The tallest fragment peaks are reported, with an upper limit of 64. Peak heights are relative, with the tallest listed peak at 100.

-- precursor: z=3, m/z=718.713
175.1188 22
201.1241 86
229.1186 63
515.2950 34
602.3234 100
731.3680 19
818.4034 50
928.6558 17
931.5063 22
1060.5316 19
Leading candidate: DLLGASPLDVIELSEPATGTR
Match confidence: 0.90
Chemical formula: C93H156N24O34 | Monoisotopic mass: 2153.1216 Da | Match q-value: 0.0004 | Measured neutral mass: 2153.117 Da | Order taken from the database: D1-L2, L3-I11, E12-L13, P16-T20
Ions assigned:
175.1188  y(1)
602.3234  y(6)
731.3680  y(7)
818.4034  y(8)
1060.5316  y(10)
229.1186  b(2)
201.1241  a(2)

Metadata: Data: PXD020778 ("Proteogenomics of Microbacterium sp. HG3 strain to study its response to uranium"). The sample was obtained from Microbacterium sp. Conditions of this sample: strain: HG3. The digesting enzyme was trypsin. The mass spectrometer used for acquisition was Q Exactive HF.